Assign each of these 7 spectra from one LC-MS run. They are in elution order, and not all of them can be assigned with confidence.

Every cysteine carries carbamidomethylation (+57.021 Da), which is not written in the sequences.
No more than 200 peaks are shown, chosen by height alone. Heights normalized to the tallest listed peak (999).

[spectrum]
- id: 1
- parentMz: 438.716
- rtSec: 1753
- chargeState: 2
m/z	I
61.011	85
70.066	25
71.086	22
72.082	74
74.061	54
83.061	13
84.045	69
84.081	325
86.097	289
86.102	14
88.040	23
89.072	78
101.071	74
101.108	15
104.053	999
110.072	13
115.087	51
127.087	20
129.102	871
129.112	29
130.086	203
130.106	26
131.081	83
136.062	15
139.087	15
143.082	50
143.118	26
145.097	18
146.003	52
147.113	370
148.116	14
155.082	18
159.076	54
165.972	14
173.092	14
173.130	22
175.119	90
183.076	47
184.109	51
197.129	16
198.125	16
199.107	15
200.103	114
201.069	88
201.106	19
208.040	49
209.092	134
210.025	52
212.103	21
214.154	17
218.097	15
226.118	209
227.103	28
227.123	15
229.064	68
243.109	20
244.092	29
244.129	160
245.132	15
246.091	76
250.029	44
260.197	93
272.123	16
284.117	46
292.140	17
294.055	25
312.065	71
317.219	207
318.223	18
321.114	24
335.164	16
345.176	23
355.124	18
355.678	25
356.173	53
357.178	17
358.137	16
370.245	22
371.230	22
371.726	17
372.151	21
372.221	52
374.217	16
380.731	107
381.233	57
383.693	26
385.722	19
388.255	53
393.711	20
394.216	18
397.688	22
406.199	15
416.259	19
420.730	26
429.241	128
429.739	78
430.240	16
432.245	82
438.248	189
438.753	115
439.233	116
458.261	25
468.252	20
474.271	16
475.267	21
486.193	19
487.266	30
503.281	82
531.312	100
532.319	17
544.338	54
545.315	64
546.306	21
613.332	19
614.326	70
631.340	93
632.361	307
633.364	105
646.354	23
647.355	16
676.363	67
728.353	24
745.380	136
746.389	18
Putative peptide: MNQDQLK [0.99]
PTMs: none | Monoisotopic mass: 875.4171 Da | Explained intensity: 46% | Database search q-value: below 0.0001 | Protein: Ribose-5-phosphate isomerase A (rpiA, Q9I6G1) | Residues: 1-7 | Residues the ladder does not order: none
Annotated peaks: 147.113 y1, 260.197 y2, 388.255 y3, 503.281 y4, 631.340 y5, 745.380 y6, 246.091 b2, 129.102 y1-H2O, 130.086 y1-NH3, 370.245 y3-H2O, 371.230 y3-NH3, 613.332 y5-H2O, 728.353 y6-NH3, 229.064 b2-NH3, 218.097 a2, 357.178 internal-DQL, 358.137 internal-NQD, 372.151 internal-QDQ, 486.193 internal-NQDQ, 84.045 Imm-Q-NH3, 84.081 Imm-K-NH3, 86.097 Imm-L/I, 88.040 Imm-D, 101.071 Imm-Q, 101.108 Imm-K, 104.053 Imm-M, 130.106 y1-H2O isotope, 148.116 y1 isotope, 746.389 y6 isotope

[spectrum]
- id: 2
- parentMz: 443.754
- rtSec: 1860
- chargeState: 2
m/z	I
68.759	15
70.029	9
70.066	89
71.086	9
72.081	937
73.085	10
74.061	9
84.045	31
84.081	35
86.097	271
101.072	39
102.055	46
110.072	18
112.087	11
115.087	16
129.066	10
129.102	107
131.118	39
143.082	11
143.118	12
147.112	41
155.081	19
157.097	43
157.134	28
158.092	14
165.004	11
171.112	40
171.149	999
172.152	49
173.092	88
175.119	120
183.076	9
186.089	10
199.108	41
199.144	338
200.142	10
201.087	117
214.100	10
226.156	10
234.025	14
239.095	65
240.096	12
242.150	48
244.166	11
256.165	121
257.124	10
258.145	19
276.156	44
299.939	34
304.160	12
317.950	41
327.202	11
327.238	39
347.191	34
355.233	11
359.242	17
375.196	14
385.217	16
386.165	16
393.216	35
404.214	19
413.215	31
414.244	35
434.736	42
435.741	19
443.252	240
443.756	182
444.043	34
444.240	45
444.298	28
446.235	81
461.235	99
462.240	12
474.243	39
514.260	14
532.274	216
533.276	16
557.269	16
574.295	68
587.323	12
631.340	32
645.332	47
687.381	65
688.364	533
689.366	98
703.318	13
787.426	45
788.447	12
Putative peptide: VVGVAGGAEK [0.99]
PTMs: none | Monoisotopic mass: 885.4920 Da | Explained intensity: 70% | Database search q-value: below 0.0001 | Protein: Enoyl reductase (ER) domain-containing protein (PA2197, Q9I1S0) | Residues: 177-186 | Residues the ladder does not order: none
Annotated peaks: 147.112 y1, 276.156 y2, 347.191 y3, 404.214 y4, 461.235 y5, 532.274 y6, 631.340 y7, 688.364 y8, 787.426 y9, 199.144 b2, 256.165 b3, 355.233 b4, 129.102 y1-H2O, 258.145 y2-H2O, 514.260 y6-H2O, 385.217 y9-H2O²⁺, 171.149 a2, 327.238 a4, 443.756 precursor²⁺, 101.072 internal-AG-CO, 129.066 internal-AG, 143.118 internal-VA-CO, 157.097 internal-VG, 171.112 internal-VA, 173.092 internal-AE-CO, 183.076 internal-AE-H2O, 186.089 internal-AGG, 201.087 internal-AE, 257.124 internal-AGGA, 327.202 internal-VGVA, 72.081 Imm-V, 84.045 Imm-E-H2O, 84.081 Imm-K-NH3, 102.055 Imm-E, 73.085 Imm-V isotope, 172.152 a2 isotope, 462.240 y5 isotope, 533.276 y6 isotope, 689.366 y8 isotope

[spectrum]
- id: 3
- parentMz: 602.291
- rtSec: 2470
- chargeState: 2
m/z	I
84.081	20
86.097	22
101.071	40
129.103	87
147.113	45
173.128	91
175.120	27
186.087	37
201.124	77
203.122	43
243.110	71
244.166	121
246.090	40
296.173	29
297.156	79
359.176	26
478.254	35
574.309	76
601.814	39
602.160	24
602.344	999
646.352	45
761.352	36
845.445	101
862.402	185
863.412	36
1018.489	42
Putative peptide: ANGVTSFEGHGK [0.90]
PTMs: none | Monoisotopic mass: 1202.5680 Da | Explained intensity: 23% | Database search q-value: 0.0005 | Protein: Dihydrolipoyl dehydrogenase (lpdG, Q9I3D1) | Residues: 112-123 | Residues the ladder does not order: A1-N2, S6-G11
Annotated peaks: 147.113 y1, 761.352 y7, 862.402 y8, 1018.489 y10, 186.087 b2, 243.110 b3, 129.103 y1-H2O, 84.081 Imm-K-NH3, 863.412 y8 isotope

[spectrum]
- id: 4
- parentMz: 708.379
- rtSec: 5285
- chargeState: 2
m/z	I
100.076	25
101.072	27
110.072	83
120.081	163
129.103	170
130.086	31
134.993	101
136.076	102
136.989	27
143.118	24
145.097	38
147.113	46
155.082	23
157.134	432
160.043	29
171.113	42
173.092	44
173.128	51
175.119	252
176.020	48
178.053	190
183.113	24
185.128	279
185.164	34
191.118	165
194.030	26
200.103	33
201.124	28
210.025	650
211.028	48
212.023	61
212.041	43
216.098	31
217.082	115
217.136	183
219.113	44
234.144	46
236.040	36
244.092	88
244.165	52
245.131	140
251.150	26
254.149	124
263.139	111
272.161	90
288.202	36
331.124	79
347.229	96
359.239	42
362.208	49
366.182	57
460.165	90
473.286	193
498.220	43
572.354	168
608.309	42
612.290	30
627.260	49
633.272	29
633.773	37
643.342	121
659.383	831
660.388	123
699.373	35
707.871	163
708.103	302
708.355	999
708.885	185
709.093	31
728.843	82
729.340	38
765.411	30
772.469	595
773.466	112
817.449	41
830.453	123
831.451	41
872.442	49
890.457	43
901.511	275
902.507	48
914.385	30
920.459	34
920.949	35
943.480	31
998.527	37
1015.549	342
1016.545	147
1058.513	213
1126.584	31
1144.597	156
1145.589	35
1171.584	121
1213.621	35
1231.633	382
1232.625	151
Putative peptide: ALSENELSVNALR [0.99]
PTMs: none | Monoisotopic mass: 1414.7416 Da | Explained intensity: 47% | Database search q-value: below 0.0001 | Protein: Probable chemotaxis transducer (PA2573, Q9I0R3) | Residues: 35-47 | Residues the ladder does not order: A1-L2
Annotated peaks: 175.119 y1, 288.202 y2, 359.239 y3, 473.286 y4, 572.354 y5, 659.383 y6, 772.469 y7, 901.511 y8, 1015.549 y9, 1144.597 y10, 1231.633 y11, 185.128 b2, 272.161 b3, 943.480 b9, 998.527 y9-NH3, 1126.584 y10-H2O, 1213.621 y11-H2O, 254.149 b3-H2O, 498.220 b5-NH3, 627.260 b6-NH3, 157.134 a2, 244.165 a3, 699.373 precursor-H2O²⁺, 173.128 internal-LS-CO, 183.113 internal-LS-H2O, 201.124 internal-LS, 216.098 internal-EN-CO, 217.082 internal-SE, 244.092 internal-EN, 331.124 internal-SEN, 460.165 internal-SENE, 660.388 y6 isotope, 773.466 y7 isotope, 902.507 y8 isotope, 1016.545 y9 isotope

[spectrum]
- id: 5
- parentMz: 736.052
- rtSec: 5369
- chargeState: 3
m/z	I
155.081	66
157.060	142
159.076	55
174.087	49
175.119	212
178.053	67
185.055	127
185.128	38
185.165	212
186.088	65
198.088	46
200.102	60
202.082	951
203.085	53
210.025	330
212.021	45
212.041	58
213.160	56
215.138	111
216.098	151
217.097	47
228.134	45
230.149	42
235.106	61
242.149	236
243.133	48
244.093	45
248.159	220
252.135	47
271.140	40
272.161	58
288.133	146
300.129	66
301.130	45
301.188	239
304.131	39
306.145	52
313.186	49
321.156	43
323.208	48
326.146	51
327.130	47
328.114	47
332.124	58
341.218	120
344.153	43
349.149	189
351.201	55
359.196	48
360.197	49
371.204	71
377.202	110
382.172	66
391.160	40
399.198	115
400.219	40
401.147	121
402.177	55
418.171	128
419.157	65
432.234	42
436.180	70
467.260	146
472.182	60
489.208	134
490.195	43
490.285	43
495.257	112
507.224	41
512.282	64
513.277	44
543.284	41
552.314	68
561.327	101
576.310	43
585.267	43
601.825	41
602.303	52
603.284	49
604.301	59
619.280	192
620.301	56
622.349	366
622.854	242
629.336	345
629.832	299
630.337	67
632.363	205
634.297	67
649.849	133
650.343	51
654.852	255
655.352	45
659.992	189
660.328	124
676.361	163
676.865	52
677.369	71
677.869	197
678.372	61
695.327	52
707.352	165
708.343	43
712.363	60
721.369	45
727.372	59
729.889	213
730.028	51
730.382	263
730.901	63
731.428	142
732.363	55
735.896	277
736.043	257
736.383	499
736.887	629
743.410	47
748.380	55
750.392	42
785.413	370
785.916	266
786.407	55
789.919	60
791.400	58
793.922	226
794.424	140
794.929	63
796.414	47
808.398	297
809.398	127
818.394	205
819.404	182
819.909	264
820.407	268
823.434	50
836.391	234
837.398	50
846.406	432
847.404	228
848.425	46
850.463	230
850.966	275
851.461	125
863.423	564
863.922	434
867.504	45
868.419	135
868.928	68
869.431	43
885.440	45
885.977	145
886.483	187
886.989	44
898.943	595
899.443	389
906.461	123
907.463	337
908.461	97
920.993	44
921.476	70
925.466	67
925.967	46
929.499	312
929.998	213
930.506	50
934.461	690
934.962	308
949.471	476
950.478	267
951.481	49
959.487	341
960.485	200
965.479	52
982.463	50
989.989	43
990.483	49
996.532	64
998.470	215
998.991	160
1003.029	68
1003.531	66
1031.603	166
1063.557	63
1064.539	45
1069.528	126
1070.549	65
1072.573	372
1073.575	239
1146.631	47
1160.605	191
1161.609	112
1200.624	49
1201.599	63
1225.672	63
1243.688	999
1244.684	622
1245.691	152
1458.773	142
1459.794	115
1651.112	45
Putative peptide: SNFSALQSQPDATKVAALETK [0.99]
PTMs: none | Monoisotopic mass: 2205.1277 Da | Explained intensity: 39% | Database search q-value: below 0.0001 | Protein: Lipotoxon F, LptF (lptF, Q9HXU8) | Residues: 33-53 | Residues the ladder does not order: S1-N2, S8-Q9, A12-K14, T20-K21
Annotated peaks: 248.159 y2, 377.202 y3, 490.285 y4, 561.327 y5, 632.363 y6, 731.428 y7, 1031.603 y10, 1146.631 y11, 1243.688 y12, 622.349 y12²⁺, 1458.773 y14, 729.889 y14²⁺, 793.922 y15²⁺, 850.463 y16²⁺, 885.977 y17²⁺, 929.499 y18²⁺, 1003.029 y19²⁺, 202.082 b2, 349.149 b3, 436.180 b4, 507.224 b5, 620.301 b6, 230.149 y2-H2O, 359.196 y3-H2O, 272.161 y5-H2O²⁺, 1225.672 y12-H2O, 677.869 y13-NH3²⁺, 721.369 y14-NH3²⁺, 785.413 y15-NH3²⁺, 920.993 y18-NH3²⁺, 185.055 b2-NH3, 332.124 b3-NH3, 418.171 b4-H2O, 419.157 b4-NH3, 489.208 b5-H2O, 490.195 b5-NH3, 603.284 b6-NH3, 906.461 b18-H2O²⁺, 174.087 a2, 321.156 a3, 730.382 precursor-NH3³⁺, 736.043 precursor³⁺, 242.149 internal-VAA, 288.133 internal-FSA-H2O, 301.188 internal-ATK, 306.145 internal-FSA, 313.186 internal-ALQ, 326.146 internal-QSQ-H2O, 344.153 internal-QSQ, 400.219 internal-SALQ, 203.085 b2 isotope, 622.854 y12²⁺ isotope, 678.372 y13-NH3²⁺ isotope, 736.383 precursor³⁺ isotope, 785.916 y15-NH3²⁺ isotope, 794.424 y15²⁺ isotope, 794.929 y15²⁺ 2nd isotope, 850.966 y16²⁺ isotope, 851.461 y16²⁺ 2nd isotope, 886.483 y17²⁺ isotope, 886.989 y17²⁺ 2nd isotope, 929.998 y18²⁺ isotope, 930.506 y18²⁺ 2nd isotope, 1003.531 y19²⁺ isotope, 1244.684 y12 isotope, 1245.691 y12 2nd isotope

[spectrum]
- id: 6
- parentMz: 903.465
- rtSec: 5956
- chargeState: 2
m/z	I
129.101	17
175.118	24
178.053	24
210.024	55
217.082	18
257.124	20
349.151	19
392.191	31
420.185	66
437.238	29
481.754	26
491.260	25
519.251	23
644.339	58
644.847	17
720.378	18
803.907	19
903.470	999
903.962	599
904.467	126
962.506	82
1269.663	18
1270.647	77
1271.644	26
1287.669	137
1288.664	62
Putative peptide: AGGAYVPLDIEYPRER [0.90]
PTMs: none | Monoisotopic mass: 1804.9108 Da | Explained intensity: 26% | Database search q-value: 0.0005 | Residues the ladder does not order: A1-A4, P7-D9, I10-E11, Y12-E15
Annotated peaks: 175.118 y1, 720.378 y5, 962.506 y7, 1287.669 y10, 644.339 y10²⁺, 257.124 b4, 420.185 b5, 519.251 b6, 1269.663 y10-H2O, 1270.647 y10-NH3, 392.191 a5, 491.260 a6, 349.151 internal-GGAY, 1271.644 y10-NH3 isotope, 1288.664 y10 isotope

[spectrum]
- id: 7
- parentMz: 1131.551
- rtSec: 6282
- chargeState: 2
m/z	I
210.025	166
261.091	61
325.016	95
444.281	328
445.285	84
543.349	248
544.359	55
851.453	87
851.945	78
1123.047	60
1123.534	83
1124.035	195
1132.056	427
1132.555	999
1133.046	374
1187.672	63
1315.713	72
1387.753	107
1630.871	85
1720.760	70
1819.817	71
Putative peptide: EMVSDAGWAEGTKIEDVPSIK [0.60]; alternatively something else [0.40]
Annotated peaks: 444.281 y4, 543.349 y5, 1315.713 y12, 261.091 b2, 1123.047 precursor-NH3²⁺, 445.285 y4 isotope

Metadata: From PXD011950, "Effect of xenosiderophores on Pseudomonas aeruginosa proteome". Organism(s): Pseudomonas aeruginosa PAO1. The study asks how Pseudomonas aeruginosa changes its proteome when it senses siderophores made by other microbes (xenosiderophores). PAO1 was grown under iron starvation with or without different xenosiderophores, and cell lysates were analysed by shotgun proteomics in biological triplicates. Sample details: strain: PAO1; material: cell lysate; medium: iron-starvation medium. The peptides result from digestion with trypsin. Data acquired on Q Exactive.